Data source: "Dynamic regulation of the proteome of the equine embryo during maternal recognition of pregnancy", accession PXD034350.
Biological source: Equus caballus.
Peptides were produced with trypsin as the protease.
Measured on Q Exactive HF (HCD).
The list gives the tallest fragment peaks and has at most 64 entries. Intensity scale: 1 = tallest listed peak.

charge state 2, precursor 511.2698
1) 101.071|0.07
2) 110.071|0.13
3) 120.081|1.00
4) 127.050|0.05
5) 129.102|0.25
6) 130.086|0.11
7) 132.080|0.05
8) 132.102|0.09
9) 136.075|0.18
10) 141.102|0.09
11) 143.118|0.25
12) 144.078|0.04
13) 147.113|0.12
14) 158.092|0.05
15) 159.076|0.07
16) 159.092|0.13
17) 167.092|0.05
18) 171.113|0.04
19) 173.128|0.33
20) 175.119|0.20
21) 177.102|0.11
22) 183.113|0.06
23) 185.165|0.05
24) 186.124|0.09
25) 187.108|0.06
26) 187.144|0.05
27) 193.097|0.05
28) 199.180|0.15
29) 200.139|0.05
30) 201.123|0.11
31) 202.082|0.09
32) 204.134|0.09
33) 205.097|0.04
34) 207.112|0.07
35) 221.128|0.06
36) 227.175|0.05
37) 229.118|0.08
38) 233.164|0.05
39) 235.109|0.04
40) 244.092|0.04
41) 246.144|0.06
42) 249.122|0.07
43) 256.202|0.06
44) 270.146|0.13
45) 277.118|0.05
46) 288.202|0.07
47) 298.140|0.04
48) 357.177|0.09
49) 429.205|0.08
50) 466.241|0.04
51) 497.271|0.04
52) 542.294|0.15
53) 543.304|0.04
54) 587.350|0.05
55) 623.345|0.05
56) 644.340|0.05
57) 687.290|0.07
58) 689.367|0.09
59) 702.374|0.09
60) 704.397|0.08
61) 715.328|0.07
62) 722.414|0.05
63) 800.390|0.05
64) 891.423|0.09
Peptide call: KNE[Carbamidomethyl]LFSNL [weak, 40%]; or [Carbamidomethyl]-KNELFSNL [very weak, 20%]; or K[Carbamidomethyl]NELFSNL [very weak, 10%]; or none of these [very weak, 30%]
The site of the modification is ambiguous.
Precursor neutral mass: 1020.525 Da
Assignments under the best match:
| m/z | ion |
|---|---|
| 120.081 | immonium F |
| 542.294 | b_4 |
| 689.367 | b_5 |
| 132.102 | y_1 |
| 229.118 | y_2-NH3 |
| 429.205 | b_3 |
| 246.144 | y_2 |